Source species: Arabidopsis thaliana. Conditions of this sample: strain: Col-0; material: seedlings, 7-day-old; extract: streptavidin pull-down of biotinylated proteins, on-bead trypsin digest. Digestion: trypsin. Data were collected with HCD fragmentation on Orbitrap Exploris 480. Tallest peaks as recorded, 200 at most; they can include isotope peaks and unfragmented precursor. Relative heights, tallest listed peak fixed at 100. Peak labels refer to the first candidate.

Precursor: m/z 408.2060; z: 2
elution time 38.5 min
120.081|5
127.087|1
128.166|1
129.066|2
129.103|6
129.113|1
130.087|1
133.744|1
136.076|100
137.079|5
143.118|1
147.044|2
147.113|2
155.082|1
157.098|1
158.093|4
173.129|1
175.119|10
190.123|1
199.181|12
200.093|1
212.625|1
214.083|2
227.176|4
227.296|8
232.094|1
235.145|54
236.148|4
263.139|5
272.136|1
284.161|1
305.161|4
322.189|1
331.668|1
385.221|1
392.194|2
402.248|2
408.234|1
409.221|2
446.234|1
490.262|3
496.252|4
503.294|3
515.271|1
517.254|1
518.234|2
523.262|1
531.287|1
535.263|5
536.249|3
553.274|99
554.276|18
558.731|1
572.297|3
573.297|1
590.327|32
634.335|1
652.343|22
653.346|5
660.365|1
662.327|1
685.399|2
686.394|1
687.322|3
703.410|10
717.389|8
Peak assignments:
mz,ion
175.119,y1
322.189,y2
496.252,y4
553.274,y5
652.343,y6
263.139,b2
158.093,y1-NH3
305.161,y2-NH3
392.194,y3-NH3
535.263,y5-H2O
536.249,y5-NH3
634.335,y6-H2O
235.145,a2
129.103,int. VG-CO
157.098,int. VG
214.083,int. GSS-H2O
232.094,int. GSS
120.081,immonium F
129.113,immonium R
136.076,immonium Y
137.079,immonium Y M+1
236.148,a2 M+1
554.276,y5 M+1
653.346,y6 M+1
Leading candidate: YVGSSFR (99%)
PTMs: none; Calculated monoisotopic mass: 814.3974 Da; Error: +0.1 ppm; Backbone bonds with an ion: 5 of 6; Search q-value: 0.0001; Precursor neutral mass: 814.397 Da